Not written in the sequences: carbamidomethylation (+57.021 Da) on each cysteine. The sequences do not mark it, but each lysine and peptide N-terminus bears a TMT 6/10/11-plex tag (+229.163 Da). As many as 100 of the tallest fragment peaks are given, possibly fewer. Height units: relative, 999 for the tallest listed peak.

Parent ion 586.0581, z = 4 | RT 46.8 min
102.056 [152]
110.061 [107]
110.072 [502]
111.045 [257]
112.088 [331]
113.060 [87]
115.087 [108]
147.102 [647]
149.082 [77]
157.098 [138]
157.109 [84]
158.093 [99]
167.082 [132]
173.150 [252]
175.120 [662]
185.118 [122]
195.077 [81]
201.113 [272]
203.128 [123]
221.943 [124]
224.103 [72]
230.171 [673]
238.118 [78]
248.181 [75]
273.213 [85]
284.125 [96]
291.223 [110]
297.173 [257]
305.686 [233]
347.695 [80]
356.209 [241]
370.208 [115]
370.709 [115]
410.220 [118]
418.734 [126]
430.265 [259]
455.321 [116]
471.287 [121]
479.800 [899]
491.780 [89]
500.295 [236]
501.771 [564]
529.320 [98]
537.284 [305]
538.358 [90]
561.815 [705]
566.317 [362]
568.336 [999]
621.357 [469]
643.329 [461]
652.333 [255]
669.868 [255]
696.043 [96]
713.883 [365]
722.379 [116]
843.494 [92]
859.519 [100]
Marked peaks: imm E (102.056), imm H (110.072), imm R-17 (112.088), y1-18 (157.109), y1-17 (158.093), y1 (175.120), tag ion (230.171), int(PAD) (284.125), b3-17(2+) (297.173), b3(2+) (305.686), b4(2+) (370.208), b5-17(2+) (410.220), b5(2+) (418.734), y5(2+) (430.265), y6-17(2+) (471.287), y6(2+) (479.800), b7-98(2+) (501.771), y9(2+) (621.357), b10-98(2+) (643.329), b4-17 (722.379), y5 (859.519)
Rank 1: SHREPPS[+79.9663]PADVPEKTR
Match probability: 90%
Lower-ranked matches: none
PTMs: phosphorylation on S7
Formula: C92[13C]8H164N27[15N]2O33P
Calculated mass: 2340.1993 Da
Error: +1.7 ppm
Matched intensity: 46%
Cleavages seen: 7 of 15
Protein: Phosphofurin acidic cluster sorting protein 2 (Pacs2, Q3V3Q7)
Residues: 313-328
Organism: Mus musculus
Observed mass: 2340.203 Da
Stretches of unproven order: S1-R3, P6-S7, P8-D10, P12-T15

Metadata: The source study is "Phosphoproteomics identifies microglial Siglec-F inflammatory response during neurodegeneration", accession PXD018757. The sample is from Mus musculus. Urea lysis, trypsin digestion, TMT 6/10-plex labelling, pTyr IP plus IMAC, pSer/pThr motif IP, high-pH fractionation, Fe-NTA; nanoLC-MS/MS on Q Exactive Plus/HF-X Orbitrap, HCD. Conditions of this sample: method: TMT labelled, phosphopeptide enrichment, LC-MS/MS. Proteins were proteolysed with trypsin. Fragmentation method: HCD.